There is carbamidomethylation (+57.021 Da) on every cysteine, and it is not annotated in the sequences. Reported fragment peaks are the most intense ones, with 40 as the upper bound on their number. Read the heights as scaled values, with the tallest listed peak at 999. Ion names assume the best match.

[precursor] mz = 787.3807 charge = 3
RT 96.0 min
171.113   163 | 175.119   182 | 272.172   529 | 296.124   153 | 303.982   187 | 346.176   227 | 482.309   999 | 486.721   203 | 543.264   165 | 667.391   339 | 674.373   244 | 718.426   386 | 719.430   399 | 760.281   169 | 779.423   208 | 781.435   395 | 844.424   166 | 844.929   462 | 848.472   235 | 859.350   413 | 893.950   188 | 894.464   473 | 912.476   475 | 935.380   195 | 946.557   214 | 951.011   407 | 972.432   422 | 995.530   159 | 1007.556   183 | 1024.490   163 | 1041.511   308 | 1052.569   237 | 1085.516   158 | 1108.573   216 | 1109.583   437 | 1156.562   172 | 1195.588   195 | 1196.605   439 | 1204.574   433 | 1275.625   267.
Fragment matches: 175.119 = y(1), 272.172 = y(2), 482.309 = y(4), 667.391 = y(6), 781.435 = y(7), 912.476 = y(8), 1041.511 = y(9), 1204.574 = y(10), 1275.625 = y(11), 760.281 = b(7), 859.350 = b(8), 972.432 = b(9), 1085.516 = b(10), 1156.562 = b(11), 1024.490 = y(9)-NH3
Proposed peptides:
* AM(+15.99)DPEAEVLLAYEMNGQPLPR 0.99
Calculated monoisotopic mass: 2359.1188 Da | Precursor mass error: +0.6 ppm | Neutral mass: 2359.120 Da | Order not shown by the fragments: A1-E7, G16-Q17, P18-L19

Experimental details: The origin of the sample is Bos taurus. The sample: material: testes parenchyma. Enzyme used for proteolysis: trypsin. Fragmentation: HCD; instrument: Q Exactive.